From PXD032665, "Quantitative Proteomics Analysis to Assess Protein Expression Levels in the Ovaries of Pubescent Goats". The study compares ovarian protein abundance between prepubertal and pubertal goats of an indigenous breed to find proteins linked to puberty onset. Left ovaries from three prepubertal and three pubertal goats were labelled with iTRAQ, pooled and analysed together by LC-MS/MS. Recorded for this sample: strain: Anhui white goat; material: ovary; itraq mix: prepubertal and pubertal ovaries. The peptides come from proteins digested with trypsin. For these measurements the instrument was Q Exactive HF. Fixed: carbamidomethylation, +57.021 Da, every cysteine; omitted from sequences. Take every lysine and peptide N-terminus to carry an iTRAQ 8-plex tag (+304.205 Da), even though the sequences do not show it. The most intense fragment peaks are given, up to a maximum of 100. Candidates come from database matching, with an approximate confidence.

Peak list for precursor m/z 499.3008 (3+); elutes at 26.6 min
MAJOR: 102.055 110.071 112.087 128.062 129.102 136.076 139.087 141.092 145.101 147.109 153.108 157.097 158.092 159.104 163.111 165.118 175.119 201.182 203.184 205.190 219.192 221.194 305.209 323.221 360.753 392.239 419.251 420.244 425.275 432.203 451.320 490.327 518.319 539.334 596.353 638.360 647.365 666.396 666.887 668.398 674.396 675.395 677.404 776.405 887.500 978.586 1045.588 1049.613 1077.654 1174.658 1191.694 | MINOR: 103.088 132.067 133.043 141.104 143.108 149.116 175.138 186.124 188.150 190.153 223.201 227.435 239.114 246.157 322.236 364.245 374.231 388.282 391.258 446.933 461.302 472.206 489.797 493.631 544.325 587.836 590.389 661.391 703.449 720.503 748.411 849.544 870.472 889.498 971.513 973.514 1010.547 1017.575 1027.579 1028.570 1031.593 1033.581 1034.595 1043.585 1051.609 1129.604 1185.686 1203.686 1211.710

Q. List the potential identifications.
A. NVEELKR
Reliability: highly likely, 90%
Competing matches: none found

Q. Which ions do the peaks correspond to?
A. imm(E) (102.055); imm(R-NH3) (112.087); y1-NH3+ (158.092); y1+ (175.119); y3++ (360.753); a1+ (391.258); b1+ (419.251); y4++ (425.275); y5++ (489.797); a2+ (490.327); precursor-NH3+++ (493.631); b2+ (518.319); y6++ (539.334); y2-NH3+ (590.389); b3+ (647.365); b6++ (661.391); y3+ (720.503); a4+ (748.411); b4+ (776.405); y4+ (849.544); b5+ (889.498); y5+ (978.586); y6+ (1077.654)

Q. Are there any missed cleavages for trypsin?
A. 1 left uncut: after K6.

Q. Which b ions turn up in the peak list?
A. b1, b2, b3, b4, b5 and b6.

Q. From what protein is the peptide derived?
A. Laminin subunit beta-1 (LAMB1, A0A452G4X2), residues 1710 to 1716 (not unique: other genes encoding it, 1).